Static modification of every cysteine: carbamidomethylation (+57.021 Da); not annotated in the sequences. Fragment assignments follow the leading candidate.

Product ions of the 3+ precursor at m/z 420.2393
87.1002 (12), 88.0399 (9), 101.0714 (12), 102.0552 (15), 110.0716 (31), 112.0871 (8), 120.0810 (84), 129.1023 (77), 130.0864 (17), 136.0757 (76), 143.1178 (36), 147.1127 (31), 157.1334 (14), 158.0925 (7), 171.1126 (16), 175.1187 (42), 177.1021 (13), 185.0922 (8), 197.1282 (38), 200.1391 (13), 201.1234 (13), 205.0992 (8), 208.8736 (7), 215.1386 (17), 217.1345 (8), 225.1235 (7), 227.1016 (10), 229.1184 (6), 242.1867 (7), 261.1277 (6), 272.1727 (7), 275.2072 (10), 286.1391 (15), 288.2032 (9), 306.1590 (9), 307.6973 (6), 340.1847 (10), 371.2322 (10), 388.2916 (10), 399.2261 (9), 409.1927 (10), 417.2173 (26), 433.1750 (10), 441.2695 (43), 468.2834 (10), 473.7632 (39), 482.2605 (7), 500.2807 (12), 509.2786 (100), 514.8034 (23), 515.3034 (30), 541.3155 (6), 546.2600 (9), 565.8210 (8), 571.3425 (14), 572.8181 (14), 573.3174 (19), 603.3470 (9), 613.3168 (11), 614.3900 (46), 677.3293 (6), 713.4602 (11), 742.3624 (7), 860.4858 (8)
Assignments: 147.1127 [y1 +K], 275.2072 [y2 +K], 388.2916 [y3 +L], 614.3900 [y5 +PE], 307.6973 [y5²⁺], 713.4602 [y6 +V], 860.4858 [y7 +M[Oxidation]], 573.3174 [y10²⁺ +GDI], 171.1126 [b2 +LG], 286.1391 [b3 +D], 399.2261 [b4 +I], 546.2600 [b5 +M[Oxidation]], 129.1023 [y1-H2O], 130.0864 [y1-NH3], 541.3155 [y10-CH4SO²⁺], 482.2605 [b5-CH4SO], 143.1178 [a2], 88.0399 [D immonium], 102.0552 [E immonium]
First choice: LGDIM[Oxidation]VPELKK - 99%
Modified residues: oxidation on M5
Formula: C56H99N13O17S
Calculated monoisotopic mass: 1257.7003 Da
Matched intensity: 29%
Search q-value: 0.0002
Precursor neutral mass: 1257.696 Da
Order taken from the database: P7-E8

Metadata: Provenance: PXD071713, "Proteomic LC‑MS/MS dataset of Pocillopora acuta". The sample derives from Pocillopora acuta. Protease for the digest: trypsin. MS2 spectra: HCD, acquired on Q Exactive HF.